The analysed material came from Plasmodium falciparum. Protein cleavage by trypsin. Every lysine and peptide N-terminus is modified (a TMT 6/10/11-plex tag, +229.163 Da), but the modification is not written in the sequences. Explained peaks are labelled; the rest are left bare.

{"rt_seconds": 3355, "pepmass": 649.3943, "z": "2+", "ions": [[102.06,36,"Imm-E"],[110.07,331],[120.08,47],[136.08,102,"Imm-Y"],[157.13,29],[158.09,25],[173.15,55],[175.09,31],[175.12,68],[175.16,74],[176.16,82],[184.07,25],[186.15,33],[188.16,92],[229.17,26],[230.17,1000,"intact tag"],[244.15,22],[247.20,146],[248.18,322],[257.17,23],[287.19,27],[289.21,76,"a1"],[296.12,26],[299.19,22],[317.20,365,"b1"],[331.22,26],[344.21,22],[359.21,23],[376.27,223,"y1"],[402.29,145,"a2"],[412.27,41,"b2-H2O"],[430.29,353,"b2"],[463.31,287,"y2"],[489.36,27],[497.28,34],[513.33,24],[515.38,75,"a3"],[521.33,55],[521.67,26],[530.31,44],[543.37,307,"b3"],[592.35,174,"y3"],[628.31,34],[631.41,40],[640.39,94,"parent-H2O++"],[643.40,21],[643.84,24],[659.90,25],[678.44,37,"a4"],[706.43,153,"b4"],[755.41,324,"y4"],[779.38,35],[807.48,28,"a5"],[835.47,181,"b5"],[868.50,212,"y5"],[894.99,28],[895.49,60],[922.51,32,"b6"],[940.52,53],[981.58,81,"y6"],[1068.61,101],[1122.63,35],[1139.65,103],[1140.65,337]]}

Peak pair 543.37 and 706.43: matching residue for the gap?
The match is tyrosine (Y): gap 163.06, residue mass 163.06.

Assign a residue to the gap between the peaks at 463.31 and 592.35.
A difference of 129.04 is observed; it matches glutamate (E), residue mass 129.04.

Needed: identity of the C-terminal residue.
K, that is, lysine.

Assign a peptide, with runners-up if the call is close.
* SIIYESK (0.99)

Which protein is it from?
Nucleoside transporter 2 (PF3D7_0824400, Q8IB78), residues 303 to 309.

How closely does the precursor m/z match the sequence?
The calculated m/z comes out at 649.3920, for an error of +3.5 ppm.

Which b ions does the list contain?
b1, b2, b3, b4, b5 and b6.

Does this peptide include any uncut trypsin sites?
No missed cleavages.